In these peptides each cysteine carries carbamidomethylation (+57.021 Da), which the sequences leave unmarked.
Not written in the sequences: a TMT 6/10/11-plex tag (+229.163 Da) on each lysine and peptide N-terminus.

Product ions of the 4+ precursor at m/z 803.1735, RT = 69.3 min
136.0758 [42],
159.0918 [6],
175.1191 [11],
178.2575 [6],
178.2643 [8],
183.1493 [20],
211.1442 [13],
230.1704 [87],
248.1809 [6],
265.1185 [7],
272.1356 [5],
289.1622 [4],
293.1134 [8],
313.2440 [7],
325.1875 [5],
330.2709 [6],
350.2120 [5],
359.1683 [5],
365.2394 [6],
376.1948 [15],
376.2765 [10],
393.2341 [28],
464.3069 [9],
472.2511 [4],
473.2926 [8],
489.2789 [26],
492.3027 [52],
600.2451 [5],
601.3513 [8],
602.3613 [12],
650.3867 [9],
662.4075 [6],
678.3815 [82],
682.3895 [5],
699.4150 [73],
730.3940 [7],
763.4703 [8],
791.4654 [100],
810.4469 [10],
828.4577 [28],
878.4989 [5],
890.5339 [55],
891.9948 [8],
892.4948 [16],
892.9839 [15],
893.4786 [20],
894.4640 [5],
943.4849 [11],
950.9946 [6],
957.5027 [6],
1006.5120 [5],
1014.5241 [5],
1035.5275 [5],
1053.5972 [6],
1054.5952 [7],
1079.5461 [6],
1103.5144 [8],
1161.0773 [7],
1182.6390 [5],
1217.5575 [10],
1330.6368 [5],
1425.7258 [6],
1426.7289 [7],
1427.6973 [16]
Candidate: YVWLVYEQDKPLNCDEPILSNR
Probability correct: 99%
Modified residues: only the fixed ones; Molecular formula: C140[13C]8H227N33[15N]2O42S; Precursor mass error: +0.5 ppm; Intensity explained: 91%; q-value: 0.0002
Assignments: 175.1191 -> y1, 289.1622 -> y2, 376.1948 -> y3, 489.2789 -> y4, 602.3613 -> y5, 699.4150 -> y6, 350.2120 -> y6++, 828.4577 -> y7, 943.4849 -> y8, 472.2511 -> y8++, 1103.5144 -> y9, 1217.5575 -> y10, 1330.6368 -> y11, 1427.6973 -> y12, 892.9839 -> y13++, 1014.5241 -> y15++, 393.2341 -> b1, 492.3027 -> b2, 678.3815 -> b3, 791.4654 -> b4, 890.5339 -> b5, 1053.5972 -> b6, 1182.6390 -> b7, 1425.7258 -> b9, 891.9948 -> b10++, 272.1356 -> y2-NH3, 359.1683 -> y3-NH3, 682.3895 -> y6-NH3, 810.4469 -> y7-H2O, 365.2394 -> a1, 464.3069 -> a2, 650.3867 -> a3, 763.4703 -> a4, 183.1493 -> internal-PL-CO, 211.1442 -> internal-PL, 265.1185 -> internal-YE-CO, 293.1134 -> internal-YE, 325.1875 -> internal-PLN, 473.2926 -> internal-DK, 600.2451 -> internal-PLNCD, 601.3513 -> internal-QDK, 730.3940 -> internal-EQDK, 136.0758 -> imm(Y), 159.0918 -> imm(W), 230.1704 -> tag ion, 892.4948 -> b10++ M+1, 893.4786 -> y13++ M+1, 1054.5952 -> b6 M+1, 1426.7289 -> b9 M+1

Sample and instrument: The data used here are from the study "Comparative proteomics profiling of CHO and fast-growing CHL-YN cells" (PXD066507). Sampled organism(s): Cricetulus griseus. The study compares the proteomes of antibody-producing Chinese hamster lung (CHL-YN) cells, antibody-producing CHO-K1 cells and Chinese hamster lung tissue. The aim is to find which features of the fast-growing CHL-YN host come from the tissue and which are unique to the cell line. Biological triplicates of each group were TMT10plex-labelled, pooled and fractionated into 24 fractions, so each run holds all groups. Sample conditions: tmt channels: CHO-K1-IgG cells, CHL-YN-IgG cells, lung tissue (triplicates); fraction: 12. Peptides were generated by digestion with trypsin. Acquisition: HCD on Orbitrap Fusion Lumos.